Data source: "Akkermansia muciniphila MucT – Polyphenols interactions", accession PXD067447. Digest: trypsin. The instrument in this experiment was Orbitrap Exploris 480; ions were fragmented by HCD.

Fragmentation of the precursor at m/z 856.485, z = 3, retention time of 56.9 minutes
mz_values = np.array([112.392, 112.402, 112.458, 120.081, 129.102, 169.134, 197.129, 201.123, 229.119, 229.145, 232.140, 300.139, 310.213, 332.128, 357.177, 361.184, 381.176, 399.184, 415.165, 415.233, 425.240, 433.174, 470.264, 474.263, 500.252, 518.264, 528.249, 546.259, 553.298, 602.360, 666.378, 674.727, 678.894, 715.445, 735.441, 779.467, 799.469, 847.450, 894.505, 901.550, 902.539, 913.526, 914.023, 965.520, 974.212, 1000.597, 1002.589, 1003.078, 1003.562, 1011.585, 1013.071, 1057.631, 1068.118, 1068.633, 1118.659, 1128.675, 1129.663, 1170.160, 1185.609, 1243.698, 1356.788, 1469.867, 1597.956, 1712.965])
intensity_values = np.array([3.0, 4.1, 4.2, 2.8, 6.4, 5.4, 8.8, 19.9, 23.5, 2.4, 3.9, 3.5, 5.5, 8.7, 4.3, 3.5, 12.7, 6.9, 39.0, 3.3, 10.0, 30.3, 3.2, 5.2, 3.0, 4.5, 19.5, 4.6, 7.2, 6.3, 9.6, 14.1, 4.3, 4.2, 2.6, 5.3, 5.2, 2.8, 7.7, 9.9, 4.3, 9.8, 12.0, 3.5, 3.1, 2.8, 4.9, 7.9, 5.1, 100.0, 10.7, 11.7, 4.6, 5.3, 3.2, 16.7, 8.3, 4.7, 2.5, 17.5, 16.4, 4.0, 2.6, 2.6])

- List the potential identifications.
  DLCTIPVLDQLLDAGVSVLKLEGR
Estimated probability: 90%

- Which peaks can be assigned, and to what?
  - int. PV-CO, 169.13
- int. PV, 197.13
- a2, 201.12
- b2, 229.12
- y2, 232.14
- int. IPV, 310.21
- b3, 332.13
- int. LDQ, 357.18
- y3, 361.18
- b4-H2O, 415.17
- int. PVLD, 425.24
- b4, 433.17
- int. LDQL, 470.26
- y4, 474.26
- a5, 518.26
- b5-H2O, 528.25
- b5, 546.26
- int. PVLDQ, 553.30
- y5, 602.36
- int. PVLDQL, 666.38
- y13²⁺, 678.89
- y6, 715.45
- y14²⁺, 735.44
- y15²⁺, 799.47
- y8, 901.55
- y17²⁺, 913.53
- y17²⁺ isotope, 914.02
- y19-H2O²⁺, 1002.59
- y19-NH3²⁺, 1003.08
- y19²⁺, 1011.59
- y10, 1057.63
- y20²⁺, 1068.12
- y21²⁺, 1118.66
- y11, 1128.68
- y22²⁺, 1170.16
- y12, 1243.70
- y13, 1356.79
- y14, 1469.87
- y15, 1597.96
- y16, 1712.97

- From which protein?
  Peptidase U32 (Amuc_1288, B2URM8), residues 235 to 258.

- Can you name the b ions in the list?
  b2, b3, b4 and b5.

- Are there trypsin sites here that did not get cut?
  Cleavage was missed after K20, for a total of 1.

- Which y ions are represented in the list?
  y2, y3, y4, y5, y6, y8, y10, y11, y12, y13, y14, y15, y16, y17, y19, y20, y21 and y22.